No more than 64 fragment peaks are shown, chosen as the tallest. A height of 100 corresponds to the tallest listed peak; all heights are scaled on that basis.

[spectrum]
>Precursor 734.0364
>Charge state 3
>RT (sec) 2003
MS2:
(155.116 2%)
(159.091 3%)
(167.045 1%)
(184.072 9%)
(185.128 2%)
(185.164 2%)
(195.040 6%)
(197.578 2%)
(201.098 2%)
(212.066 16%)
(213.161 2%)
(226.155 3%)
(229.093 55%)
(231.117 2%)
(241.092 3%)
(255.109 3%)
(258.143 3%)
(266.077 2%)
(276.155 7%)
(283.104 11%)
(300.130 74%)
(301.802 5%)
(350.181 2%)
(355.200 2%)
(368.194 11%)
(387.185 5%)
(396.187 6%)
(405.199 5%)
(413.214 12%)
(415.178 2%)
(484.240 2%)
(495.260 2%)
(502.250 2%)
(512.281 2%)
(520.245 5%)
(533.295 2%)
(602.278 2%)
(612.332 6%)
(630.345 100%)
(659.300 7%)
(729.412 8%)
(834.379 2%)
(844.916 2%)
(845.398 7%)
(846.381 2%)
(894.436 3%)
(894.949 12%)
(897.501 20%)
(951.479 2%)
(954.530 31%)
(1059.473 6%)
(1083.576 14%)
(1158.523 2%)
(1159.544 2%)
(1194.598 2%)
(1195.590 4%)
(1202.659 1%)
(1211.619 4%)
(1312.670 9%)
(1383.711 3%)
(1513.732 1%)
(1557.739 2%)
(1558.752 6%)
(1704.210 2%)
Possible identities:
1. NNAIVMSSATQEGPAVPKEEK [99%]
Modifications: none
Calculated monoisotopic mass: 2199.0841 Da
Matched intensity: 78%
Taxon: Sordaria macrospora
Precursor neutral mass: 2199.087 Da
Residues whose order the peaks leave open: M6-S8, P14-A15, E20-K21
Interpreted peaks:
* 630.35 = y5
* 300.13 = b3
* 229.09 = b2
* 954.53 = y9
* 897.50 = y8
* 212.07 = b2-NH3
* 1083.58 = y10
* 413.21 = b4
* 283.10 = b3-NH3
* 1312.67 = y12
* 729.41 = y6
* 276.16 = y2
* 612.33 = y5-H2O
* 396.19 = b4-NH3
* 405.20 = y3
* 387.19 = y3-H2O
* 1211.62 = y11
* 226.16 = internal PK
* 1383.71 = y13
* 258.14 = y2-H2O
* 894.44 = y17++
* 1194.60 = y11-NH3
* 213.16 = internal IV
* 201.10 = a2
* 185.13 = internal AI
* 512.28 = b5
* 533.30 = y4
* 484.24 = internal PKEE
* 231.12 = internal VM
* 185.16 = internal IV-CO
* 355.20 = internal PKE
* 844.92 = y16++
* 495.26 = b5-NH3

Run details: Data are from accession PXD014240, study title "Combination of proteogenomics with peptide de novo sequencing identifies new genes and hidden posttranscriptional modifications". Sample: Sordaria macrospora. The enzyme used for digestion was trypsin.